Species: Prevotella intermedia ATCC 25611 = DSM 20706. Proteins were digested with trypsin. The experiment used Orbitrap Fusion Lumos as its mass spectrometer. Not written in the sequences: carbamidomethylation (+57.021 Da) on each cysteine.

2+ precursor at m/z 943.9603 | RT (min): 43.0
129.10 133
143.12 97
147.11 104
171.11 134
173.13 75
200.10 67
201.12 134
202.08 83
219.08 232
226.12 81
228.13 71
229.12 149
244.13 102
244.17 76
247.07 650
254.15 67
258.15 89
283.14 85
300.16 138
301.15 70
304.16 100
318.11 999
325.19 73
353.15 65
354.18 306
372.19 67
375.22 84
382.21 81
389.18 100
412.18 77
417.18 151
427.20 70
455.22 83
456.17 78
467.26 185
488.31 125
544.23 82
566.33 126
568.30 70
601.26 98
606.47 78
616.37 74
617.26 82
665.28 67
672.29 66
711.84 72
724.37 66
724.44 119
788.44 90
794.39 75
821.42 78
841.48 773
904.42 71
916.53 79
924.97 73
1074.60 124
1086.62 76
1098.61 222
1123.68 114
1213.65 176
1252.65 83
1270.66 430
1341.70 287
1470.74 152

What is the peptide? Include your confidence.
DMAVEAGN(+0.98)GVTPQQLVEK
Posterior probability: 99%

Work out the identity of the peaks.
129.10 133 y1-18
143.12 97 internal-AV-28
147.11 104 y1
171.11 134 internal-AV
173.13 75 internal-VT-28
200.10 67 ?
201.12 134 internal-VT
202.08 83 ?
219.08 232 a2
226.12 81 internal-PQ
228.13 71 ?
229.12 149 internal-VE
244.13 102 ?
244.17 76 ?
247.07 650 b2
254.15 67 ?
258.15 89 y2-18
283.14 85 ?
300.16 138 internal-AVE
301.15 70 ?
304.16 100 ?
318.11 999 b3
325.19 73 ?
353.15 65 ?
354.18 306 internal-PQQ
372.19 67 ?
375.22 84 y3
382.21 81 ?
389.18 100 a4
412.18 77 ?
417.18 151 b4
427.20 70 ?
455.22 83 internal-TPQQ
456.17 78 ?
467.26 185 internal-PQQL
488.31 125 y4
544.23 82 ?
566.33 126 internal-PQQLV
568.30 70 ?
601.26 98 ?
606.47 78 ?
616.37 74 y5
617.26 82 b6
665.28 67 ?
672.29 66 ?
711.84 72 ?
724.37 66 ?
724.44 119 ?
788.44 90 ?
794.39 75 ?
821.42 78 ?
841.48 773 y7
904.42 71 ?
916.53 79 ?
924.97 73 ?
1074.60 124 ?
1086.62 76 ?
1098.61 222 y10
1123.68 114 ?
1213.65 176 y11
1252.65 83 y12-18
1270.66 430 y12
1341.70 287 y13
1470.74 152 y14

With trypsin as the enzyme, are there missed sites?
Zero missed sites.

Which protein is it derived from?
Putative peptidyl-prolyl cis-trans isomerase (PIOMA14_I_1800, A0A0S3ULB6), residues 262 to 279 (shared; other genes: 10).

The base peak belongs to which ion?
At m/z 318.11 the ion is b3, which denotes the first 3 residues (DMA), charge 1+.

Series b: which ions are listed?
b2, b3, b4 and b6.